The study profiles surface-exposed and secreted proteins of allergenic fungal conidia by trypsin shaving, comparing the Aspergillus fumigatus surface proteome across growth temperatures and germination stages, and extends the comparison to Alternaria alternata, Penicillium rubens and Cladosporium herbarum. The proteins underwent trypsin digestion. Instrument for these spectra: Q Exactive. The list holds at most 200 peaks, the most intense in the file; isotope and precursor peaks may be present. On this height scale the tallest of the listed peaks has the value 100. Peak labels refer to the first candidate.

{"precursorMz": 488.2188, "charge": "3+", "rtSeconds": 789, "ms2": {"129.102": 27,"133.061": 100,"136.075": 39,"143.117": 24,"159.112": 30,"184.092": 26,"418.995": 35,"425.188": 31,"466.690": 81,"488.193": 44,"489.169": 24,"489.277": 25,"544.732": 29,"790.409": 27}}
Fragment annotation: 133.061 -> y1, 466.690 -> b8++, 136.075 -> Y immonium, 544.732 -> b10++
Candidate peptides:
  DAYKDDHSVGIEN, 70%